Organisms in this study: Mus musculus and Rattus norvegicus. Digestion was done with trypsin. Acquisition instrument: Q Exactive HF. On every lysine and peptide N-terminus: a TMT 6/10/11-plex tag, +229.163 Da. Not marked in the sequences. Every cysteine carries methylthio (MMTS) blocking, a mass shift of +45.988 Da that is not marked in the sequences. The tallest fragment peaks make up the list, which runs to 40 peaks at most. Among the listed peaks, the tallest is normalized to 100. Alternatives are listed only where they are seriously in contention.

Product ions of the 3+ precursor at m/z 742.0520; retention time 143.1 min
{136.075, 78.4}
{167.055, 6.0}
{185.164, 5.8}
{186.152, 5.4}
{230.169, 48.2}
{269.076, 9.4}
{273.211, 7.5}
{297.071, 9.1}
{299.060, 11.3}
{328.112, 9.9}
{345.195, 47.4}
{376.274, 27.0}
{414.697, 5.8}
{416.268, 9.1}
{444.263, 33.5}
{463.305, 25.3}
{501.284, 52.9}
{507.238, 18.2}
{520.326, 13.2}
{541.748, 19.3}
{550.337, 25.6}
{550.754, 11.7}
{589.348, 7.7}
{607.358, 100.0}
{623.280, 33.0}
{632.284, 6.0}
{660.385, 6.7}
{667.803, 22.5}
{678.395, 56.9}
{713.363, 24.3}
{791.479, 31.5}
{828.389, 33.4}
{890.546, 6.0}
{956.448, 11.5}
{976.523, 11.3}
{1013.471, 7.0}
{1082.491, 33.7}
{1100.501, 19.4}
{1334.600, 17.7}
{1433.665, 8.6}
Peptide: DVGPDDQGSYAVIAGSSK (99%)
Monoisotopic mass: 2223.1425 Da; Intensity explained: 79%; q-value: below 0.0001; Protein's organism: Rattus norvegicus; Measured neutral mass: 2223.134 Da
What each peak is:
136.075 → Imm-Y
230.169 → cleaved tag
328.112 → int PDD
345.195 → b1
376.274 → y1
416.268 → a2
444.263 → b2
463.305 → y2
501.284 → b3
550.337 → y3
589.348 → y4-H2O
607.358 → y4
660.385 → y5-H2O
678.395 → y5
713.363 → b5
791.479 → y6
828.389 → b6
890.546 → y7
956.448 → b7
1013.471 → b8
1082.491 → b9-H2O
1100.501 → b9
1334.600 → b11
1433.665 → b12